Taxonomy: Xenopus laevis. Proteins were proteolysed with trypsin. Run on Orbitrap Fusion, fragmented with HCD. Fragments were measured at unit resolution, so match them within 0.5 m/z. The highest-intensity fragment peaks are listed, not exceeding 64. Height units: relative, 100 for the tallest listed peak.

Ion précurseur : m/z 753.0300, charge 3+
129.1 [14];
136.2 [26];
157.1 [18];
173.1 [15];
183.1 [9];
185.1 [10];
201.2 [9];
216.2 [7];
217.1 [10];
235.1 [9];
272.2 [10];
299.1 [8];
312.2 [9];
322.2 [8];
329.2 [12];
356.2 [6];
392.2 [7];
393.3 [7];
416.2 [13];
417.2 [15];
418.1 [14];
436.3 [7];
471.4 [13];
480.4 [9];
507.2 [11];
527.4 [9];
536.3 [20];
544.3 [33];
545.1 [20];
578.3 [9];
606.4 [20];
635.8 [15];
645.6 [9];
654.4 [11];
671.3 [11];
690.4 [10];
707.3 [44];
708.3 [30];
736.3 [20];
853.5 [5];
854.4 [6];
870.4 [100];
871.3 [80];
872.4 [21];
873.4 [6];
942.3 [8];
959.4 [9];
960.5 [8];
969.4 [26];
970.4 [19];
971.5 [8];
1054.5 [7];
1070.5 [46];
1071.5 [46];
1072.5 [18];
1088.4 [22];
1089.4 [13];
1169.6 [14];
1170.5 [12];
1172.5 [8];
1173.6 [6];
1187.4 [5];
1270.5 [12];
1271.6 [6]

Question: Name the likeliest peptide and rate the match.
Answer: ALNKEDSNSEVTVYYQSGPR (prob. 99%)

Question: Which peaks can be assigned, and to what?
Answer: y2 = 272.2 | y3 = 329.2 | y4 = 416.2 | y5 = 544.3 | y6 = 707.3 | y7 = 870.4 | y8 = 969.4 | y9 = 1070.5 | y10 = 1169.6 | b2 = 185.1 | b3 = 299.1 | b6 = 671.3 | b9 = 959.4 | b9++ = 480.4 | b10 = 1088.4 | b11 = 1187.4 | y3-NH3 = 312.2 | y6-NH3 = 690.4 | y7-NH3 = 853.5 | b8-H2O = 854.4 | b9-NH3 = 942.3 | b12-H2O = 1270.5 | b12-H2O++ = 635.8 | a2 or y1-H2O = 157.1 | immonium Y = 136.2 | y8 M+1 = 970.4 | b10 M+1 = 1089.4 | y10 M+1 = 1170.5

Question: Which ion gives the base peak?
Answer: m/z 870.4 = y7; the last 7 residues (YYQSGPR), charge 1+.

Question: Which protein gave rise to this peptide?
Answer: Nardilysin (nrdc.S, A0A1L8GFX3), residues 823 to 842.

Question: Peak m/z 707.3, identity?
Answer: The m/z 707.3 peak is y6, meaning the last 6 residues (YQSGPR), charge 1+.